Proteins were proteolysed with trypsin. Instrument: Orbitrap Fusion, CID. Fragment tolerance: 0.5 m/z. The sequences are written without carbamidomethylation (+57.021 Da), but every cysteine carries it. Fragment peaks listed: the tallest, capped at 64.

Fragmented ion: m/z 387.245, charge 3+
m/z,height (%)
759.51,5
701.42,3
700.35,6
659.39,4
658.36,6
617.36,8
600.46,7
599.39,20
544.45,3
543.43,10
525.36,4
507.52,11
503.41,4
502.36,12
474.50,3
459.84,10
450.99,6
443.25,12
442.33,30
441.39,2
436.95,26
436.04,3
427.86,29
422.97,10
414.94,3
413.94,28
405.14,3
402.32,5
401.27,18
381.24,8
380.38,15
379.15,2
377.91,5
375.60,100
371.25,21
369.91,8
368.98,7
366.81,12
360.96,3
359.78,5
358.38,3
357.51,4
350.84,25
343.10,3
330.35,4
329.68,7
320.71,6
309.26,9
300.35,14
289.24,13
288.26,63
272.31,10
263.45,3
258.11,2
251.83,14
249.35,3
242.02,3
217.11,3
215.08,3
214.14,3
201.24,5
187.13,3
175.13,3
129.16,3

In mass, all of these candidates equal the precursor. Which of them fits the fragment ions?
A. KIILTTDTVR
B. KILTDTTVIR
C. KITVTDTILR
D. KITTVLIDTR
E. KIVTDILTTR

The answer is C. Count of matched b and y ions: 4 for A, 5 for B, 20 for C, 10 for D and 5 for E.

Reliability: almost certain, 99%
What each peak is: 288.26 [y2]; 442.33 [b4]; 427.86 [b8-H2O++]; 436.95 [b8++]; 350.84 [y6-H2O++]; 371.25 [b7-H2O++]; 599.39 [y5-H2O]; 401.27 [y3]; 380.38 [b7++]; 300.35 [y5-H2O++]; 251.83 [y4++]; 502.36 [y4]; 443.25 [b4 iso1]; 507.52 [y9-H2O++]; 272.31 [b5++]; 543.43 [b5]; 459.84 [y8++]; 309.26 [y5++]; 617.36 [y5]; 600.46 [y5-H2O iso1]; 329.68 [b6++]; 658.36 [b6]; 359.78 [y6++]; 402.32 [y3 iso1]; 759.51 [b7]; 503.41 [y4 iso1]; 525.36 [b5-H2O]; 544.45 [b5 iso1]; 175.13 [y1]